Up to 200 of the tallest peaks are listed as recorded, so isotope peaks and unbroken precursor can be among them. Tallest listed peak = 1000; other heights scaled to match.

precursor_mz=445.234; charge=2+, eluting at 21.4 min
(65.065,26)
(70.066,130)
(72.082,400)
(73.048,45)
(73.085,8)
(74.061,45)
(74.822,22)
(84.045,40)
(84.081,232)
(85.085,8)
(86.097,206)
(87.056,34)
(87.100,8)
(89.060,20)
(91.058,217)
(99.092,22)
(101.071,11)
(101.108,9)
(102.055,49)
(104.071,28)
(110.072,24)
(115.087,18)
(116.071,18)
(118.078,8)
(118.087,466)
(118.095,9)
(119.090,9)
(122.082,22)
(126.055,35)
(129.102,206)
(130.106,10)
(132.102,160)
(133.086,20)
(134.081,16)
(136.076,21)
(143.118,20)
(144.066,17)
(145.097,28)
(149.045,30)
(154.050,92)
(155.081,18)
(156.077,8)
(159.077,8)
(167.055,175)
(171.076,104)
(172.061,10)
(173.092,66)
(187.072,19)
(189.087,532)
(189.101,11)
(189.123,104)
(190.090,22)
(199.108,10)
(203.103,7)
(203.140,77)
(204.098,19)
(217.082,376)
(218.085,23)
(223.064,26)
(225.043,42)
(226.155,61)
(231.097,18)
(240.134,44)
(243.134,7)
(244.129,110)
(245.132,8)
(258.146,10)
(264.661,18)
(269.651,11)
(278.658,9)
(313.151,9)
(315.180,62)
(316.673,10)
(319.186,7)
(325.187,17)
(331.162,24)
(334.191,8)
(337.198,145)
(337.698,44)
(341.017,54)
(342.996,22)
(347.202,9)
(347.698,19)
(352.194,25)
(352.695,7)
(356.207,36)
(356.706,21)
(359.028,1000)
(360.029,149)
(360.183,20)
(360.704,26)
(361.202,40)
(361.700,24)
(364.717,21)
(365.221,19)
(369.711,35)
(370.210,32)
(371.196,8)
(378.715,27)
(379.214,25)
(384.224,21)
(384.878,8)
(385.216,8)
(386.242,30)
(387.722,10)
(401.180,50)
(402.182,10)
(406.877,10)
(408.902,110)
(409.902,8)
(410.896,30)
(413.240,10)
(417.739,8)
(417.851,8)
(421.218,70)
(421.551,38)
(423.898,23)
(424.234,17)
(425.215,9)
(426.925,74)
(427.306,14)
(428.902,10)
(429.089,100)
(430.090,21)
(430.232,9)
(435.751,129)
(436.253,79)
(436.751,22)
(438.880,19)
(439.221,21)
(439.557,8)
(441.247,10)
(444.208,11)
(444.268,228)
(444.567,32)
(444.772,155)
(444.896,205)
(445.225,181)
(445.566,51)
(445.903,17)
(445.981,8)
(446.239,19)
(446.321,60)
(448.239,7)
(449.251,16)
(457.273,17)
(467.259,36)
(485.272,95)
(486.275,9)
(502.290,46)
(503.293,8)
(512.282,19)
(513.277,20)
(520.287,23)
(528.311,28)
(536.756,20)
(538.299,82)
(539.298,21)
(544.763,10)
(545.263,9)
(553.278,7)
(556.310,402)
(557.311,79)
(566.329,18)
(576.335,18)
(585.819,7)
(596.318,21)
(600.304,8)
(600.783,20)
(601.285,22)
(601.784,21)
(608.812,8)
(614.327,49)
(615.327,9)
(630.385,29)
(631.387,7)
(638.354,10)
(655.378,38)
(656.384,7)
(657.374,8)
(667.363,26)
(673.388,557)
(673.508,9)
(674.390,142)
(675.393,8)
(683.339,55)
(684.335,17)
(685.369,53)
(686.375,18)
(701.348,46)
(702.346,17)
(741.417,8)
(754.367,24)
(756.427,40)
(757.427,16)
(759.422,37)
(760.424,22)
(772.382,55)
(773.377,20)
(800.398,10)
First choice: SEPKGTTAV
Probability: 90%
Molecular formula: C37H64N10O15; Calculated monoisotopic mass: 888.4553 Da; Explained intensity: 38%; Bond coverage: 6 of 8; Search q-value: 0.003; From protein: Protein SHQ1 homolog (SHQ1, Q6PI26); Protein positions: 553-561; Organism: Homo sapiens; Precursor neutral mass: 888.453 Da; Order not fixed by the main ion series: S1-E2, G5-T6
Fragment annotation: y1 = 118.087 | y2 = 189.123 | y5 = 448.239 | y6 = 576.335 | y7 = 673.388 | y7(2+) = 337.198 | b2 = 217.082 | b6 = 600.304 | b7 = 701.348 | b8 = 772.382 | y5-18 = 430.232 | y7-18 = 655.378 | b7-18 = 683.339 | b8-18 = 754.367 | a2 = 189.087 | internal-GTTA = 331.162 | internal-PKGT = 384.224 | internal-PKGTT = 485.272 | internal-PKGTTA = 556.310 | imm P = 70.066 | imm V = 72.082 | imm T = 74.061 | imm E-18 = 84.045 | imm K-17 = 84.081 | imm K = 101.108 | imm E = 102.055 | imm V M+1 = 73.085 | imm K-17 M+1 = 85.085 | y1 M+1 = 119.090 | a2 M+1 = 190.090 | b2 M+1 = 218.085 | y7(2+) M+1 = 337.698 | internal-PKGTT M+1 = 486.275 | internal-PKGTTA M+1 = 557.311 | y7-18 M+1 = 656.384 | y7 M+1 = 674.390 | y7 M+2 = 675.393 | b7 M+1 = 702.346

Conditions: Sample: Homo sapiens. Experimental condition: strain: HMy2.C1R transfected with HLA-B*40:02; material: B lymphoblastoid cells; extract: HLA class I-bound peptides (W6/32 immunoaffinity, acid elution). The samples were not digested with a protease. Acquisition: HCD on Q Exactive.